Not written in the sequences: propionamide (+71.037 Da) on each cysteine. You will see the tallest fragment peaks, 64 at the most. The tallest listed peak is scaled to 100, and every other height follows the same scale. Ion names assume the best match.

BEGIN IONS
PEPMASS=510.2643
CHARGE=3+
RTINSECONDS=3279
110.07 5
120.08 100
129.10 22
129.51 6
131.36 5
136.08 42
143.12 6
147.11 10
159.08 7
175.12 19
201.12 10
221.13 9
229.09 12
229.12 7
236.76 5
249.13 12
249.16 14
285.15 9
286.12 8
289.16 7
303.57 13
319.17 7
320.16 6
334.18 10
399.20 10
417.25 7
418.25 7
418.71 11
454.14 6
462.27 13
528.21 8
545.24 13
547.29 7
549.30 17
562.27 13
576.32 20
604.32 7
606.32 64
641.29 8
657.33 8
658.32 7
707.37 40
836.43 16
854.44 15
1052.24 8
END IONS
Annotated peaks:
175.12  y1 +R
462.27  y4 +STV
549.30  y5 +S
606.32  y6 +G
707.37  y7 +T
854.44  y8 +F
229.09  b2 +NN
286.12  b3 +G
399.20  b4 +L
836.43  y8-H2O
418.71  y8-H2O++
545.24  b5-NH3
657.33  b6-H2O
658.32  b6-NH3
159.08  int TG
201.12  int TV
221.13  int FT-CO
249.13  int FT
285.15  int NGL
334.18  int GLY
120.08  immonium F
136.08  immonium Y
Proposed peptides:
- NNGLYIFTGSSTVR 99%
Modified residues: none
Chemical formula: C67H105N19O22
Calculated mass: 1527.7682 Da
Precursor error: +1.9 ppm
Share of listed intensity explained: 69%
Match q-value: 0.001
Source protein: Aminopeptidase N (ANPEP, P79098)
Protein positions: 94-107

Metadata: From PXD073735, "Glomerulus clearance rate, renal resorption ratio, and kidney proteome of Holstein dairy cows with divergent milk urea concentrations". Sample source (organism): Bos taurus. Sample details: strain: German Holstein; material: kidney cortex and medulla; medium: total mixed ration, 15% crude protein. Protease: trypsin. The mass spectrometer used for acquisition was Q Exactive HF.